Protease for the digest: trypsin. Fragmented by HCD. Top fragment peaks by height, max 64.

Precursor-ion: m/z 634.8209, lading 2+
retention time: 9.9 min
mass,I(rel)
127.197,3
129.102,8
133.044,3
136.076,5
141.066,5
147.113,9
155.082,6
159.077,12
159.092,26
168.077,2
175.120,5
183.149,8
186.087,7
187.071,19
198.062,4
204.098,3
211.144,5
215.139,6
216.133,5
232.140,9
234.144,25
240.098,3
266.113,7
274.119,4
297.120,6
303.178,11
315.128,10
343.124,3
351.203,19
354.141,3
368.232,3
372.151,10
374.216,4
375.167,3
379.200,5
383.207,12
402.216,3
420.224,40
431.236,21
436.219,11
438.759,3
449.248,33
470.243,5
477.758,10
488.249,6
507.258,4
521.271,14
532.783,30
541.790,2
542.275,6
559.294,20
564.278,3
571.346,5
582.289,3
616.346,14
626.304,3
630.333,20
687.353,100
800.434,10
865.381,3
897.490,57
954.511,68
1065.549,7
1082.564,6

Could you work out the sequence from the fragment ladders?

The precursor at m/z 634.8209 with charge 2+ has a neutral mass of 1267.627 Da.

With water plus a proton (19.018) as the starting point, the y ladder from the C-terminus reads:
y1 175.120: +156.102 = R
y2 232.140: +57.020 = G
y3 303.178: +71.038 = A
y4 374.216: +71.038 = A
y5 431.236: +57.020 = G
y6 559.294: +128.058 = Q
y7 630.333: +71.039 = A
y8 687.353: +57.020 = G
y9 800.434: +113.081 = L/I
y10 897.490: +97.056 = P
y11 954.511: +57.021 = G
y12 1082.564: +128.053 = Q
Delta (MH+ - last y): 186.07 = a gap consistent with W, or A + D, or E + G

Stepping through the b ions from the N-terminus, beginning from a proton (1.007):
b? 187.071: +186.064 = a gap consistent with W, or A + D, or E + G
b? 315.128: +128.057 = Q
b? 372.151: +57.023 = G
b? 582.289: +210.138 = a gap consistent with L/I + P

What the steps support is [gap 186.064]QGPLGAQGAAGR; they leave the rest open. Each L may be isoleucine.

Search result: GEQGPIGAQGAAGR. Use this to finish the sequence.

The gap of 186.064 is GE, calculated 186.064.
Whole peptide: calculated 1267.627 Da, measured 1267.627.

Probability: 99%
Peak identities:
175.120,y1 +R
232.140,y2 +G
303.178,y3 +A
374.216,y4 +A
431.236,y5 +G
559.294,y6 +Q
630.333,y7 +A
687.353,y8 +G
800.434,y9 +I
897.490,y10 +P
449.248,y10^2+
954.511,y11 +G
477.758,y11^2+
1082.564,y12 +Q
541.790,y12^2+
187.071,b2 +GE
315.128,b3 +Q
372.151,b4 +G
582.289,b6 +PI
542.275,y6-17
1065.549,y12-17
297.120,b3-18
354.141,b4-18
564.278,b6-18
159.077,a2
626.304,parent-17^2+
155.082,internal GP
183.149,internal PI-28
186.087,internal QG
211.144,internal PI